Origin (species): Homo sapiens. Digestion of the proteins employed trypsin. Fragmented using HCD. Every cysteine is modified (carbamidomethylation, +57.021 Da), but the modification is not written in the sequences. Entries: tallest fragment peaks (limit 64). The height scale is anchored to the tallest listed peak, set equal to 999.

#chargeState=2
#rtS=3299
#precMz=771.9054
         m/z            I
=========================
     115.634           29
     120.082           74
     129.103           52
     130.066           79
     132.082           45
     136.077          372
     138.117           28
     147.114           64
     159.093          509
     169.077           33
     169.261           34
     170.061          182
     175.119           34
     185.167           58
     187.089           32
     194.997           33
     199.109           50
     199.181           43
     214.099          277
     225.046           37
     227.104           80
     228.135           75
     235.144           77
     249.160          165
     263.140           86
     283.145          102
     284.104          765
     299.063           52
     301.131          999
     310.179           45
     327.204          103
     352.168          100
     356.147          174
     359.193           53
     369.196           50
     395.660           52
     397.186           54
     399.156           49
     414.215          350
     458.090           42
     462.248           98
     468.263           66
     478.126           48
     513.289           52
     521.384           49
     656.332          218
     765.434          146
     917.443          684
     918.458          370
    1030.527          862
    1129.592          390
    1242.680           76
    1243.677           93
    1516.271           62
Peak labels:
175.119 → y1
462.248 → y3
656.332 → y5
917.443 → y7
1030.527 → y8
1129.592 → y9
1242.680 → y10
301.131 → b2
414.215 → b3
513.289 → b4
284.104 → b2-17
397.186 → b3-17
228.135 → NL internal
327.204 → NLV internal
120.082 → immonium F
159.093 → immonium W
1243.677 → y10 13C
Rank 1: WNLVLFNGHWTR [0.99]
PTMs: none
Formula: C74H103N21O16
Calculated monoisotopic mass: 1541.7892 Da
Precursor error: +4.6 ppm
Share of listed intensity explained: 62%
Bonds covered: 7 of 11
Precursor neutral mass: 1541.796 Da